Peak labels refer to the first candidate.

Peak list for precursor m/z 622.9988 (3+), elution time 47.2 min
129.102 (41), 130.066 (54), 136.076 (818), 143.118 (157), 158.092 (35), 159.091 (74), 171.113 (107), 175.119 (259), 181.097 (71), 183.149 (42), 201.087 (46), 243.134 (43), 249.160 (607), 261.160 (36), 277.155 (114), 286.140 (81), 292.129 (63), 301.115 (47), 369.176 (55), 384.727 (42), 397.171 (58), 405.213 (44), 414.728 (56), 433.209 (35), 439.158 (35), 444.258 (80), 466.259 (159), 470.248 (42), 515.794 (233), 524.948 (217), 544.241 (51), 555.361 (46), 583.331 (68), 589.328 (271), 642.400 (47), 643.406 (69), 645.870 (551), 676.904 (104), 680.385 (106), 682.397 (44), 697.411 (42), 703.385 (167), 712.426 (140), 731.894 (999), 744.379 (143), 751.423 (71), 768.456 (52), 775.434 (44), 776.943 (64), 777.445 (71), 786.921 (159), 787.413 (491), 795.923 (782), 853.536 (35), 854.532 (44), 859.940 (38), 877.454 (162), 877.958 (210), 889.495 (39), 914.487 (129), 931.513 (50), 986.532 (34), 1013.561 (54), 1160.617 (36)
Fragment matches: [(136.076, "imm Y"), (158.092, "y1-NH3"), (175.119, "y1"), (249.160, "a2"), (261.160, "int(LF)"), (277.155, "b2"), (286.140, "int(GDL)"), (292.129, "int(YQ)"), (301.115, "int(QGD)"), (384.727, "y7(2+)"), (405.213, "b3"), (433.209, "int(GDLF)"), (444.258, "y4"), (466.259, "y8(2+)"), (515.794, "y9(2+)"), (583.331, "y5-NH3"), (589.328, "y10(2+)"), (645.870, "y11(2+)"), (680.385, "y6-NH3"), (697.411, "y6"), (703.385, "y12(2+)"), (731.894, "y13(2+)"), (751.423, "y7-NH3"), (786.921, "y14-H2O(2+)"), (787.413, "b14-H2O(2+)"), (795.923, "y14(2+)"), (877.454, "y15(2+)"), (877.958, "y15(2+) iso1"), (914.487, "y8-NH3"), (931.513, "y8"), (1013.561, "y9-NH3"), (1160.617, "y10-NH3")]
Peptide candidates:
- LYQGDLFVYAPRPATR [0.99]
Chemical formula: C87H131N23O23
Calculated monoisotopic mass: 1865.9788 Da
Precursor mass error: -2.3 ppm
Bond coverage: 12 of 15
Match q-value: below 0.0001
Protein match: Phytanoyl-CoA dioxygenase family protein (FRAAL6244, Q0RCF8)
Protein positions: 19-34
Taxon: Frankia alni
Residues whose order the peaks leave open: P11-R12, P13-T15

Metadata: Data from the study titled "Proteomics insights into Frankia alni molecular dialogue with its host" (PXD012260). Biological source: Frankia alni ACN14a. Experimental condition: strain: ACN14a. Digestion enzyme: trypsin. What were the spectra measured on? Q Exactive.